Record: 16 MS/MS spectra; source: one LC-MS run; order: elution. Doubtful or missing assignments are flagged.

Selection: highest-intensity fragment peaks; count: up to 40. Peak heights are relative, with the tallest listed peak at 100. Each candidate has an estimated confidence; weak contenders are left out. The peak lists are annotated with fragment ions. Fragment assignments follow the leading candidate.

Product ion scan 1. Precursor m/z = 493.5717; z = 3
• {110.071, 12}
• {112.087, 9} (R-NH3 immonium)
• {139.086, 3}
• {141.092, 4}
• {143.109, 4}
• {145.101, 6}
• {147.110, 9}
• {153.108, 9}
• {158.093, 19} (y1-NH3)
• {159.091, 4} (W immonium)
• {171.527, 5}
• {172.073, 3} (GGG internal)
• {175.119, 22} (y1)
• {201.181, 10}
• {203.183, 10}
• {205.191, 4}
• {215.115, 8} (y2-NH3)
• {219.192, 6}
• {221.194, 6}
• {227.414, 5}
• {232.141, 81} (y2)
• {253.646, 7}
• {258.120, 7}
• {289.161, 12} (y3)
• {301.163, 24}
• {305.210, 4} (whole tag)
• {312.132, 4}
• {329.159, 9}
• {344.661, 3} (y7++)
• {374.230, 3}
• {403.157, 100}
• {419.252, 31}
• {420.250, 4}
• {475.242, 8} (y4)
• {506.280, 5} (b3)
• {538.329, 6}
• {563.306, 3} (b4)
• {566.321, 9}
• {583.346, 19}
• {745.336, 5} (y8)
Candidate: (itraq8)-SGGGGGGGGS(-h2o)SWGGR
P(correct): 0.45
Runners-up: (itraq8)-SGGGGGGGGSS(-h2o)WGGR (0.45)
Too few site-determining ions to place the modification firmly.
From protein: Heterogeneous nuclear ribonucleoprotein A0 (HNRNPA0, A0A452DNL2); Position in protein: 269-283

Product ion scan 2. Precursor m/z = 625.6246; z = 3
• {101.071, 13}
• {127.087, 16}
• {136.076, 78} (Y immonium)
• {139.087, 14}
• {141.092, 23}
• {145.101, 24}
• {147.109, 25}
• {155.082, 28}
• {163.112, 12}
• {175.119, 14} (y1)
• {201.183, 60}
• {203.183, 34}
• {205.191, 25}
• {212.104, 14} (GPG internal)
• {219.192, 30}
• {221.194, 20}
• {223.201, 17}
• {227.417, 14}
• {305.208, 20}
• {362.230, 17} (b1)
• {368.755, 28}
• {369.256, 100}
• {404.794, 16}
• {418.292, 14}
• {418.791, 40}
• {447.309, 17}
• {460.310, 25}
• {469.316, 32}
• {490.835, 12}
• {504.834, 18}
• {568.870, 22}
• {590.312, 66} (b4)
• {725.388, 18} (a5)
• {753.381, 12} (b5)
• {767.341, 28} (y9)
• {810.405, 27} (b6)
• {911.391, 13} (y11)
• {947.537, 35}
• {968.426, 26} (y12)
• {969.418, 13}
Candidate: (itraq8)-GGGNYGPGGSGGSGGYGGR
P(correct): 0.90
Matched intensity: 30%

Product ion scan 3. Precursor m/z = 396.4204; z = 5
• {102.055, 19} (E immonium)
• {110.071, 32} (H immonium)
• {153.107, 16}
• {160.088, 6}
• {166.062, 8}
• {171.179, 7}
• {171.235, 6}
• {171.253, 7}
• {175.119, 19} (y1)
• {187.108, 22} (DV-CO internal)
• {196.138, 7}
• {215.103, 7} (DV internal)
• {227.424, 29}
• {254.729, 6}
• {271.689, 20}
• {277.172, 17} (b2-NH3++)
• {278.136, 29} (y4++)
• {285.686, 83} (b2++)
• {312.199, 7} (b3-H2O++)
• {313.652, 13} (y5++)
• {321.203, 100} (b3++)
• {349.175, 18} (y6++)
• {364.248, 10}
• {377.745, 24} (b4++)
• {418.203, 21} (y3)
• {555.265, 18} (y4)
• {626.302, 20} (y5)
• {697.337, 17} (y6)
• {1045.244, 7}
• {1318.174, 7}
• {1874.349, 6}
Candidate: (itraq8)-KHALLEADVAAHQDR
P(correct): 0.55
Runners-up: K(itraq8)HALLEADVAAHQDR (0.45)
Too few site-determining ions to place the modification firmly.

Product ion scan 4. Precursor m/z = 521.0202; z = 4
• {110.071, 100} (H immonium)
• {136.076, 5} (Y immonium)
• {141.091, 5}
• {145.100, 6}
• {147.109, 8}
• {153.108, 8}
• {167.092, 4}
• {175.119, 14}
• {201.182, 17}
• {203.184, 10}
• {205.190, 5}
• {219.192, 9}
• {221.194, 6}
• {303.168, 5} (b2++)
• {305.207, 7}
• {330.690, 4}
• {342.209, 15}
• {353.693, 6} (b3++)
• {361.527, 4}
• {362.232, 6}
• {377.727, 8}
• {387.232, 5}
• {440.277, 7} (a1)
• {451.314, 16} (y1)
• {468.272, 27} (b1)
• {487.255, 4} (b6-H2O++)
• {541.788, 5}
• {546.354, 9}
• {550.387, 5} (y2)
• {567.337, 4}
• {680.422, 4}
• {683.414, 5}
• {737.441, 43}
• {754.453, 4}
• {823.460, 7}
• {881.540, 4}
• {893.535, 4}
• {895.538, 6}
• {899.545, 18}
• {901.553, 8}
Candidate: (itraq8)-YHTIN(deam)GHNC(cam)EVK(itraq8)
P(correct): 0.35
Runners-up: (itraq8)-YHTINGHN(deam)C(cam)EVK(itraq8) (0.05)
Too few site-determining ions to place the modification firmly.

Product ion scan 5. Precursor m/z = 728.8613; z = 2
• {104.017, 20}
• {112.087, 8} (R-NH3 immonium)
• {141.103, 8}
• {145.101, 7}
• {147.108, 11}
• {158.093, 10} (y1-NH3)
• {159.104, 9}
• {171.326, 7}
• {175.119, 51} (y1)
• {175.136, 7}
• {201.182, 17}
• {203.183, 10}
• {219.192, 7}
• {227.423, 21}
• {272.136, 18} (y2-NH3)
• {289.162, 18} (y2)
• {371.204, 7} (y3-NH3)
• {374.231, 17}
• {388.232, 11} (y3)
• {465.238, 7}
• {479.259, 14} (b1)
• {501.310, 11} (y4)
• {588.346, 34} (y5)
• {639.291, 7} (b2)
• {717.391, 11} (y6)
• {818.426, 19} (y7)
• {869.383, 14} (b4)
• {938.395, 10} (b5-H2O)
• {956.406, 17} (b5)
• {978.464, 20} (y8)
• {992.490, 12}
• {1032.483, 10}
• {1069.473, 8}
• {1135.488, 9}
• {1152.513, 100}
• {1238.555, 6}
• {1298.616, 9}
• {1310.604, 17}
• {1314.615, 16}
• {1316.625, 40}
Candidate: (itraq8)-C(pam)C(cam)TESLVNR
P(correct): 0.90
Matched intensity: 43%

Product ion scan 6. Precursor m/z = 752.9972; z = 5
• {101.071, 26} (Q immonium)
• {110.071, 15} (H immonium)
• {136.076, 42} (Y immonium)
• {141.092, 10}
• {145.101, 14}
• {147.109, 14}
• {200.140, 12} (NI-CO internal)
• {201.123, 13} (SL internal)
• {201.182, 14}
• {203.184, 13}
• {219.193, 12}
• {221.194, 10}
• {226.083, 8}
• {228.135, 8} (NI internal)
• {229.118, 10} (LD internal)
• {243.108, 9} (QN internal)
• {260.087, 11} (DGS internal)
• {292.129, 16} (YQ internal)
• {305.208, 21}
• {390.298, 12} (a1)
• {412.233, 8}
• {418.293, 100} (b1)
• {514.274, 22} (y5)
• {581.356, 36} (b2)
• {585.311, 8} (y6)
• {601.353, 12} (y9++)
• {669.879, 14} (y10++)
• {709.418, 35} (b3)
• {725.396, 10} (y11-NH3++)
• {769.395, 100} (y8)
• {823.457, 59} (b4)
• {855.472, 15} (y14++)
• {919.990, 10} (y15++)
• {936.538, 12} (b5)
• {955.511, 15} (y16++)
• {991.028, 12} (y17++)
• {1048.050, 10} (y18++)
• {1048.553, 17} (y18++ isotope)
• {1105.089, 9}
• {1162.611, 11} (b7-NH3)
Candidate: (itraq8)-IYQNIQDGSLDLNAAESGVQHK(itraq8)PSAPQGGR with an M+2 precursor
P(correct): 0.70
Runners-up: (itraq8)-IYQNIQDGSLDLN(deam)AAESGVQHK(itraq8)PSAPQGGR with an M+1 precursor (0.25)
Either deamidation, or the instrument picked a heavier isotope.

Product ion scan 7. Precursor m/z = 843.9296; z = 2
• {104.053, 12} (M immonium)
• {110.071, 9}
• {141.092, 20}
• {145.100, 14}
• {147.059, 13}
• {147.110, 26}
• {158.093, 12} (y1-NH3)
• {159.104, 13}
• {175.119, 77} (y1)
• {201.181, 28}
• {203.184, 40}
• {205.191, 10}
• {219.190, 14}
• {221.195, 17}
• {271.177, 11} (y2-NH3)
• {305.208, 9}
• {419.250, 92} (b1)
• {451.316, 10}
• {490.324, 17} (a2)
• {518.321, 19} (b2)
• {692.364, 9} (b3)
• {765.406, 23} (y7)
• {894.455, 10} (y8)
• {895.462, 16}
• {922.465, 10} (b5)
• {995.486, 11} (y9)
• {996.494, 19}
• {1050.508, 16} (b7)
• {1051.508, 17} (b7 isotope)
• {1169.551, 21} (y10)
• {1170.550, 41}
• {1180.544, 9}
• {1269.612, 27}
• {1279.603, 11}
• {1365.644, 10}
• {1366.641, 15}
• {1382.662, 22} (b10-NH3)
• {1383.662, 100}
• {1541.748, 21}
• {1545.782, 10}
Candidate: (itraq8)-NVC(pam)TEAGMFAIR
P(correct): 0.90
Matched intensity: 43%; From protein: Proteasome 26S subunit, ATPase 6 (PSMC6, A0A8C2PIN2); Position in protein: 408-419

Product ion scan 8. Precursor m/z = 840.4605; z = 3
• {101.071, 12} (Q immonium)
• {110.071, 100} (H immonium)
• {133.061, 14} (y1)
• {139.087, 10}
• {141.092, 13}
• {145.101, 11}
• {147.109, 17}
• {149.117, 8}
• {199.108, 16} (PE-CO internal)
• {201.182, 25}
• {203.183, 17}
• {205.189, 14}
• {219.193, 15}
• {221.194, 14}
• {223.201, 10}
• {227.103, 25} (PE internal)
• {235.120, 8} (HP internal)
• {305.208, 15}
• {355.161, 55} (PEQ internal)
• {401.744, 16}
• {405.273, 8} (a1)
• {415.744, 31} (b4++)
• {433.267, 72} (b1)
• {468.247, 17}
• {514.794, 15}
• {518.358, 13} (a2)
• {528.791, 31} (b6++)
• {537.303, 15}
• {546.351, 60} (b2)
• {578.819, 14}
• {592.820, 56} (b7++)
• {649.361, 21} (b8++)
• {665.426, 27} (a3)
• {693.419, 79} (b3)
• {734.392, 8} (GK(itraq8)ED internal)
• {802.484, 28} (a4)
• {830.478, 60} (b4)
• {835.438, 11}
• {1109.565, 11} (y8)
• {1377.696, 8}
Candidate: (itraq8)-QLFHPEQLITGK(itraq8)EDAAN
P(correct): 0.99
Matched intensity: 74%

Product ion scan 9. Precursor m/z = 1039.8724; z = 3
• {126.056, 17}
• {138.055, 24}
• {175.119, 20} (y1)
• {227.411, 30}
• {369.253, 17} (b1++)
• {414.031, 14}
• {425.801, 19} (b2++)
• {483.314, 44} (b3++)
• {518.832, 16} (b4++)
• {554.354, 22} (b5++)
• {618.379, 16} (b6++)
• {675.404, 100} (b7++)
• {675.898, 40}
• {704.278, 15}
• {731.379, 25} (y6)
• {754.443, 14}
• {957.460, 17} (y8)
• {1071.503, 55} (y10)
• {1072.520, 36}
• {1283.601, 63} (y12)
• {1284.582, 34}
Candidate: (itraq8)-K(itraq8)IDAAQNWLADPN(deam)GGPEGEEQIR
P(correct): 0.90
Matched intensity: 65%

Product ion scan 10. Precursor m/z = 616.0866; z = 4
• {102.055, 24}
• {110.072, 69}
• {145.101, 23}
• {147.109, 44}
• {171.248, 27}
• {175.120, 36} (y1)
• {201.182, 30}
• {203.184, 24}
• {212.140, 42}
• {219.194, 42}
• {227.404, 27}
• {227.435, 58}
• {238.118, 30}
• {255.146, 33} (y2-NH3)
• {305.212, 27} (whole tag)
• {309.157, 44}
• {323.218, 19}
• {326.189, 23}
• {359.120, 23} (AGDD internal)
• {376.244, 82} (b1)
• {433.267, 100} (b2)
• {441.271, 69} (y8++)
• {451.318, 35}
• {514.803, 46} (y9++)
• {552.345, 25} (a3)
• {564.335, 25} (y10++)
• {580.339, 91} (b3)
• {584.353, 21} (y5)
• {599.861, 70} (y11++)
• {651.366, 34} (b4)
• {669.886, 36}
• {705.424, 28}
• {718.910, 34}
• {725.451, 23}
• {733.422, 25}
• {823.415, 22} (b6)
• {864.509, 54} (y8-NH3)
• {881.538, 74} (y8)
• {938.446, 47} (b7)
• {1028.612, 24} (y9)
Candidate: (itraq8)-AGFAGDDAPRAVFPSIVGRPR with an M+1 precursor
P(correct): 0.99
Matched intensity: 56%

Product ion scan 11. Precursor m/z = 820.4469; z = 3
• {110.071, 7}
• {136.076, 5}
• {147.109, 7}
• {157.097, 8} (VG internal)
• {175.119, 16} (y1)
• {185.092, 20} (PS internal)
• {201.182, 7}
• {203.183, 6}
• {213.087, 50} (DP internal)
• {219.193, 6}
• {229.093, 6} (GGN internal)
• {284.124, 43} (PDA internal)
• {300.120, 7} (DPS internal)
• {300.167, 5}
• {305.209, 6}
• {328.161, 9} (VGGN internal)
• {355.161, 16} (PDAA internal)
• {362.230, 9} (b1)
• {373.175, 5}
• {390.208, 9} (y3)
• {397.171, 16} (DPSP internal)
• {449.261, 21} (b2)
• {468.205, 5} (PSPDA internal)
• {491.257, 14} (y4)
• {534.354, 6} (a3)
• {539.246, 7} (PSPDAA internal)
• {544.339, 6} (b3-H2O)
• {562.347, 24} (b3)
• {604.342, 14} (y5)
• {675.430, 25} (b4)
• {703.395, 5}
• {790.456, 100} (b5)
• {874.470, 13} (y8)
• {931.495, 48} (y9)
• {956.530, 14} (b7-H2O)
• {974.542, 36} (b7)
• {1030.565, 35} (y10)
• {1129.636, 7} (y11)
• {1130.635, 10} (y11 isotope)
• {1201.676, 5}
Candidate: (itraq8)-GSILDPSPDAAVVGGNVLTSQR with an M+2 precursor
P(correct): 0.99
Matched intensity: 90%; From protein: 5-oxoprolinase, ATP-hydrolysing (OPLAH, A0A452EWT7); Position in protein: 1063-1084

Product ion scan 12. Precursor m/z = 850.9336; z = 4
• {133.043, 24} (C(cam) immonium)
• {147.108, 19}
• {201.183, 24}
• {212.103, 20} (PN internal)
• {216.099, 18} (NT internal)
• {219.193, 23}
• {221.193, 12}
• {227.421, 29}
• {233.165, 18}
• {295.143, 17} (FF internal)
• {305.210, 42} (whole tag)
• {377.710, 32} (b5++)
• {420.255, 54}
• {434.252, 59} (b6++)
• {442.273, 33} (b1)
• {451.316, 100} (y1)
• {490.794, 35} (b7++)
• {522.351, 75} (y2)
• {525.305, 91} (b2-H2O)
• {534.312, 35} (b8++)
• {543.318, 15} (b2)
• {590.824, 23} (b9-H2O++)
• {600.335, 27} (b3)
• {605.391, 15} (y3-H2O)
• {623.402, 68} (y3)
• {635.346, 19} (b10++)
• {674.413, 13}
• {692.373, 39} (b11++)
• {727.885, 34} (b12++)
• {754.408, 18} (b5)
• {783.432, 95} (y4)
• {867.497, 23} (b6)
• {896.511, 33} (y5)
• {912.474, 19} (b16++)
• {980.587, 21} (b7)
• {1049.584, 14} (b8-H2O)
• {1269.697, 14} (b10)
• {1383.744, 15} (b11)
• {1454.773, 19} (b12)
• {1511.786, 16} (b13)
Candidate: (itraq8)-HTGPGILSMANAGPNTN(deam)GSQFFIC(cam)TAK(itraq8)
P(correct): 0.75
Runners-up: (itraq8)-HTGPGILSMANAGPNTNGSQFFIC(cam)TAK(itraq8) with an M+1 precursor (0.05); (itraq8)-HTGPGILSMANAGPNTNGSQ(deam)FFIC(cam)TAK(itraq8) (0.05)
Either deamidation, or the instrument picked a heavier isotope.

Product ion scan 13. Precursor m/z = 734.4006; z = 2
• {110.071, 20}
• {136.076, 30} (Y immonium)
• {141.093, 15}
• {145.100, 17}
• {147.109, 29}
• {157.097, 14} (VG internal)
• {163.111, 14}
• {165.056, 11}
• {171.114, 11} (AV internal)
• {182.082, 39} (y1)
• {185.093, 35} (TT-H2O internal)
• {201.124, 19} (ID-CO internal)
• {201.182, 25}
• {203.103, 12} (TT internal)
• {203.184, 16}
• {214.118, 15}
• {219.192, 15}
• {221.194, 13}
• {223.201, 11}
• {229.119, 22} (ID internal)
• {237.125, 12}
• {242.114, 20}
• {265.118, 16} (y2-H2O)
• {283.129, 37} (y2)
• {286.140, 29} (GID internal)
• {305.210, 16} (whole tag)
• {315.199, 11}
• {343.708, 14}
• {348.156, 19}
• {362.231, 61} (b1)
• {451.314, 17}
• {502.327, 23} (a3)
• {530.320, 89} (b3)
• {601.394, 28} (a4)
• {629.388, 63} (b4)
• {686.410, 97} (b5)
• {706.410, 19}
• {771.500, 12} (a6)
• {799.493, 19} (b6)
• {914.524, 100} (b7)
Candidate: (itraq8)-GPAVGIDLGTTY
P(correct): 0.99
Matched intensity: 71%

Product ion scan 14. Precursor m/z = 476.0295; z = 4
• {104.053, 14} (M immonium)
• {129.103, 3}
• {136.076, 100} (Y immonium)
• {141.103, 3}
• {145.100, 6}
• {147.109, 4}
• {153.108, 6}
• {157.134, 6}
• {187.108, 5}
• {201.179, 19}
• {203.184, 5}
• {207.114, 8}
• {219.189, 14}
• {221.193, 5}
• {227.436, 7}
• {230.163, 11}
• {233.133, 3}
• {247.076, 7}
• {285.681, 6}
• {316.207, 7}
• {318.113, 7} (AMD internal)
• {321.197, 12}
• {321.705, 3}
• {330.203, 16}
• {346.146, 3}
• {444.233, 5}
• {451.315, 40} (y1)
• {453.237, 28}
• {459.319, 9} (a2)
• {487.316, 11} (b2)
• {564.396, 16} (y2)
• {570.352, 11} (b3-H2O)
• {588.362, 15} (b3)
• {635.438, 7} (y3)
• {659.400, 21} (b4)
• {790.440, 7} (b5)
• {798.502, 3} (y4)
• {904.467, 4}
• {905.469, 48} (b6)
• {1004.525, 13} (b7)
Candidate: (itraq8)-T(-h2o)VTAMDVVYALK(itraq8)
P(correct): 0.65
Runners-up: (itraq8)-TVT(-h2o)AMDVVYALK(itraq8) (0.20)
Too few site-determining ions to place the modification firmly.

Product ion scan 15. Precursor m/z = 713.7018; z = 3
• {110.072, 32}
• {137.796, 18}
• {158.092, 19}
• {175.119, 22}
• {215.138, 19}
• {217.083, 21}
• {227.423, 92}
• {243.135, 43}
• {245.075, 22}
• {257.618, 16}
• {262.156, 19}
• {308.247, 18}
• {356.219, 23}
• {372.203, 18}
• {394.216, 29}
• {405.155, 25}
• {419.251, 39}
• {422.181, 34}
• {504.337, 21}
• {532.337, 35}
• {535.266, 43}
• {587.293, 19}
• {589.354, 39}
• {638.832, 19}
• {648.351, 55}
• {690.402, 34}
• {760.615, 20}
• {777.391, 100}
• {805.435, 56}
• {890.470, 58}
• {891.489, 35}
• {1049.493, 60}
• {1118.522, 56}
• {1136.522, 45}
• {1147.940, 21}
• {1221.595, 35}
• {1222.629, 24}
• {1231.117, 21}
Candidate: no confident match

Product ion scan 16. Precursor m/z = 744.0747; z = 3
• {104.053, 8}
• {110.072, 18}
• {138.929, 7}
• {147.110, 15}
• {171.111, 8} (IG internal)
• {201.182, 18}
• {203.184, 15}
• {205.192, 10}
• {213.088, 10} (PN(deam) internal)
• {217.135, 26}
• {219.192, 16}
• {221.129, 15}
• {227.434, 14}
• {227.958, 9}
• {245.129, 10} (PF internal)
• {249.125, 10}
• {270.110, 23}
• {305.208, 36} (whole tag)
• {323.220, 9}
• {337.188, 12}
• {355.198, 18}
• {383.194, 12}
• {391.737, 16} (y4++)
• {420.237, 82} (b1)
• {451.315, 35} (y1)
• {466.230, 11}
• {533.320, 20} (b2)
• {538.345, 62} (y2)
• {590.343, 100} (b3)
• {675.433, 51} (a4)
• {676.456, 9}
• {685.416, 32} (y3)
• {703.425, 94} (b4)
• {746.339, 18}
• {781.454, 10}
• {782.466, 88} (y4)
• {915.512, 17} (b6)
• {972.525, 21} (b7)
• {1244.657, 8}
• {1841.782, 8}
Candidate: (itraq8)-DIGLPN(deam)GLTFDPFSK(itraq8)
P(correct): 0.90
Matched intensity: 68%

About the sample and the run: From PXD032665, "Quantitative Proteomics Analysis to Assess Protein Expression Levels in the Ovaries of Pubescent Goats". Source species: Capra hircus. Recorded for this sample: strain: Anhui white goat; material: ovary; itraq mix: prepubertal and pubertal ovaries. Enzyme used for proteolysis: trypsin. For these measurements the instrument was Q Exactive HF.